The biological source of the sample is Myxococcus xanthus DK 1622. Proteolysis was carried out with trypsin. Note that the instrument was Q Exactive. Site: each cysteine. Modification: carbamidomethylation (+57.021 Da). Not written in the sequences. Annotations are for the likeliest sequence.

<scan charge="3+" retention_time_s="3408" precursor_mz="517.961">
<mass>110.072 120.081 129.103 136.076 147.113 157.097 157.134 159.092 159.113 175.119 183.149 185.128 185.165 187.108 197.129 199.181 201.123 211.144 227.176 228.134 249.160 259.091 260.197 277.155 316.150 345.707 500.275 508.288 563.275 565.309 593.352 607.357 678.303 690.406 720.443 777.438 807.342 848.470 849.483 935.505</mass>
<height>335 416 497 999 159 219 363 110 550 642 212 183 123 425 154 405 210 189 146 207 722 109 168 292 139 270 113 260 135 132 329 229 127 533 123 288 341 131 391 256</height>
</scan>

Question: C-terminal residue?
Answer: R, that is, arginine.

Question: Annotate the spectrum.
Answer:
- 175.119: y1 +R
- 593.352: y5
- 690.406: y6 +P
- 345.707: y6^2
- 777.438: y7 +S
- 848.470: y8 +A
- 935.505: y9 +S
- 277.155: b2 +LY
- 249.160: a2
- 129.103: internal VG-28
- 157.097: internal VG
- 157.134: internal AL-28
- 185.128: internal AL
- 201.123: internal LS
- 228.134: internal VGA
- 110.072: immonium H
- 136.076: immonium Y

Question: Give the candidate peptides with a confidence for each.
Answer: LYVGALSASPPALHR
Estimated confidence: 0.99
Next best: none found

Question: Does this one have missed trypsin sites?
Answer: None.